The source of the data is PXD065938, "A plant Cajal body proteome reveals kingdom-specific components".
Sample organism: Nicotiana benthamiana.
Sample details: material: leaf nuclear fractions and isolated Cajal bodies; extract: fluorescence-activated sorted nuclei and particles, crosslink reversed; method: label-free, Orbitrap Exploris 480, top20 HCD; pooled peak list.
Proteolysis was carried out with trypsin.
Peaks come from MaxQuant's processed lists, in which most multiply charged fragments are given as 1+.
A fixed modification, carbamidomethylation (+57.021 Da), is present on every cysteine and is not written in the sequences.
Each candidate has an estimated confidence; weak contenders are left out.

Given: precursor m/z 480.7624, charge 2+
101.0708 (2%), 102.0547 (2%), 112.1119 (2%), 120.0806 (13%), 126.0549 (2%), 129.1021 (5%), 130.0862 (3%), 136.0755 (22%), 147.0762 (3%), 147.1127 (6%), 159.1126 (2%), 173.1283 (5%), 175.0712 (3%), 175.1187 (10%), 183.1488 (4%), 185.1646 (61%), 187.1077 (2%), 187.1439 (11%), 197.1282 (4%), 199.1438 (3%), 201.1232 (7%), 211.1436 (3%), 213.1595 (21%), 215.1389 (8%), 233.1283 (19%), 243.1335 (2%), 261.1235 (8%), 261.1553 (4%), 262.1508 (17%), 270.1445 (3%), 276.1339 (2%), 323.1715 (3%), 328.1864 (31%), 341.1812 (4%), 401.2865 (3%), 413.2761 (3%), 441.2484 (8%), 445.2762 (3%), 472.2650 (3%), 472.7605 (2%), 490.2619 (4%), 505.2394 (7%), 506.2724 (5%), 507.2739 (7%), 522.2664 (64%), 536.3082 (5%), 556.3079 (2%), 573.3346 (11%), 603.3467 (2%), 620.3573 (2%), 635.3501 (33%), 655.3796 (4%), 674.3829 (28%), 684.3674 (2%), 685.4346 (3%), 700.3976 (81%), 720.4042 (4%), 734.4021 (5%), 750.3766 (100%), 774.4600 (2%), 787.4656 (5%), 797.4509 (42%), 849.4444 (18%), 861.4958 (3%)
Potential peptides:
- YPPILDSR 98%
Modified residues: none
Molecular formula: C44H69N11O13
Monoisotopic mass: 959.5076 Da
Precursor error: +2.7 ppm
Bonds covered: 6 of 7
Precursor neutral mass: 959.510 Da
Assignments: 136.0755 immonium Y, 175.1187 y1, 233.1283 a2, 261.1235 b2, 262.1508 y2, 490.2619 y4, 536.3082 int PPILD, 603.3467 y5, 700.3976 y6, 797.4509 y7